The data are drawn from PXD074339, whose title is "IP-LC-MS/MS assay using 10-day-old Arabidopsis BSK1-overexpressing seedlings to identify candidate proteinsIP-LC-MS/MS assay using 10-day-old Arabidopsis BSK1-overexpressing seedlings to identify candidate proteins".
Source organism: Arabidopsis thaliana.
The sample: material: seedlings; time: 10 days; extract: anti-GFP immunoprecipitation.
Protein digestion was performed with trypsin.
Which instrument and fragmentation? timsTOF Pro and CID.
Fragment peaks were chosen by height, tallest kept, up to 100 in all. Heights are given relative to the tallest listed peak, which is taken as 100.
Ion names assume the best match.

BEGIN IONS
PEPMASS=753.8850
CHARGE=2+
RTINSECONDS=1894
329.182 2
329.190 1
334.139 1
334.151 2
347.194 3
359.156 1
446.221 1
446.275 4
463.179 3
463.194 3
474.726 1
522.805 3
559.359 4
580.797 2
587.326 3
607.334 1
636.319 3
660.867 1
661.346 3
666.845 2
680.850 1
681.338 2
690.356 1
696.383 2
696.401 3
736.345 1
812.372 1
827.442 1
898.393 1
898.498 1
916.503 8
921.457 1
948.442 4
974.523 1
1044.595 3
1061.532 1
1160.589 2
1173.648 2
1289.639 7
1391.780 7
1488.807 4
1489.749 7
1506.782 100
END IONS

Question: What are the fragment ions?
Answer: parent at 1506.782; y8 at 916.503; b11 at 1289.639; y5 at 559.359; b8 at 948.442; y4 at 446.275; b4 at 463.179; y6 at 696.401; y10++ at 587.326; y3 at 347.194; y9 at 1044.595; y9++ at 522.805; b11-H2O++ at 636.319; y10 at 1173.648; y12++ at 696.383; b10++ at 580.797; b10 at 1160.589; y3-H2O at 329.182; b12++ at 680.850; b3 at 334.139; y11++ at 660.867; b8++ at 474.726; b9 at 1061.532; b6-H2O at 736.345; y8-H2O at 898.498

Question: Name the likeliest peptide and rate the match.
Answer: DAFEKYGHLVEAK [confident, 99%]